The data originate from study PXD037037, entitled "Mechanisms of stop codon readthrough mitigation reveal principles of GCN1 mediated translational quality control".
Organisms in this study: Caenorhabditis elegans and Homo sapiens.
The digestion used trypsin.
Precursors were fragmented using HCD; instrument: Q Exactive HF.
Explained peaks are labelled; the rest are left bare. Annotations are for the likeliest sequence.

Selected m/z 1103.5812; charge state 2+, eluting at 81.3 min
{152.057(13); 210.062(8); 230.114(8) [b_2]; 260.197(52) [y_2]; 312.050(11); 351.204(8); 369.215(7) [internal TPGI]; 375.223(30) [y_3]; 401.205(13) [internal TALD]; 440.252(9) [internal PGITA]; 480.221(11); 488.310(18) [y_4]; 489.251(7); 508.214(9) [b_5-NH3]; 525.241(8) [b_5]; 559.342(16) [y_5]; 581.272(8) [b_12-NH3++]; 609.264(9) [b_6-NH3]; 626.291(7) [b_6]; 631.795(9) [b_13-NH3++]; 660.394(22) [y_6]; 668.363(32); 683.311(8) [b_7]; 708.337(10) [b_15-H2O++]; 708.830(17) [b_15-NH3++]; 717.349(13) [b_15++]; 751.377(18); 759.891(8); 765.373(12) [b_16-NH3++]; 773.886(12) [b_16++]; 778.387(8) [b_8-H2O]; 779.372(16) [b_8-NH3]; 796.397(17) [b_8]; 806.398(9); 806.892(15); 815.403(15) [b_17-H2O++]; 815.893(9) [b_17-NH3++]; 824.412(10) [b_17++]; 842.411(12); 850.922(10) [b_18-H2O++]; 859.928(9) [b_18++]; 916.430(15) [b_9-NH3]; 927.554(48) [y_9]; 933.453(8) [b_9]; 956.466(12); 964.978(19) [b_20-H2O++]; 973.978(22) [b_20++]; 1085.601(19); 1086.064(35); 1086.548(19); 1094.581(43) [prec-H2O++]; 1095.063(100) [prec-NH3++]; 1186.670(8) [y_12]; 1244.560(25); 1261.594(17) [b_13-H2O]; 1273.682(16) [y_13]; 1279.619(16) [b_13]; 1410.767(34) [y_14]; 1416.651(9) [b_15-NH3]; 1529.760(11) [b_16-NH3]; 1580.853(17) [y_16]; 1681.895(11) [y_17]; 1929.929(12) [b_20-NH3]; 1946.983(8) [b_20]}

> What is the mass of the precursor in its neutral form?
2205.148 Da, i.e. (m/z − 1.00728) × 2.

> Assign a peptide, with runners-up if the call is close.
QTASHTGIHSTGTPGITALDIK, confident